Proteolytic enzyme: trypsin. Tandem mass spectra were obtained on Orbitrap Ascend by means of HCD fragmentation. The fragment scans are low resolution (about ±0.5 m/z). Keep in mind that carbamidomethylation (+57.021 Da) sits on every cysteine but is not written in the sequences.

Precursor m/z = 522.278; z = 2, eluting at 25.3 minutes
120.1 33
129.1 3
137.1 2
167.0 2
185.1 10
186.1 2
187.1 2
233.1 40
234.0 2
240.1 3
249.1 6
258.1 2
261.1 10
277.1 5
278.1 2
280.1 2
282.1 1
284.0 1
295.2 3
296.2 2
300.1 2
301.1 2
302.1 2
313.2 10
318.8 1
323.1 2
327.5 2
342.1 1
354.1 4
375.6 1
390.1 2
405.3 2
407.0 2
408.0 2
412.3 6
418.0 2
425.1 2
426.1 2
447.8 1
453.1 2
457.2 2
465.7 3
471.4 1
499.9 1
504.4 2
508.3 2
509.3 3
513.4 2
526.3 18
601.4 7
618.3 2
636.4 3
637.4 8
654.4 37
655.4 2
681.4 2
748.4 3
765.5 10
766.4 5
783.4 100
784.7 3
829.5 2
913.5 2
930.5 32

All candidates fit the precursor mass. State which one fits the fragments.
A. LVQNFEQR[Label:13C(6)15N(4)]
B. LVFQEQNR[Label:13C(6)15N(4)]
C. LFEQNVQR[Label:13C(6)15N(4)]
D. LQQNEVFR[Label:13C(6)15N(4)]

Answer: C, LFEQNVQR[Label:13C(6)15N(4)]. In terms of matched b and y ions, the counts are 5 for A, 3 for B, 11 for C and 3 for D.

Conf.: confident
Identified fragments:
* 185.1 = y1
* 313.2 = y2
* 412.3 = y3
* 526.3 = y4
* 654.4 = y5
* 783.4 = y6
* 930.5 = y7
* 465.7 = y7++
* 261.1 = b2
* 295.2 = y2-H2O
* 509.3 = y4-NH3
* 636.4 = y5-H2O
* 637.4 = y5-NH3
* 765.5 = y6-H2O
* 233.1 = a2
* 513.4 = prec-H2O++
* 120.1 = F immonium
* 655.4 = y5 M+1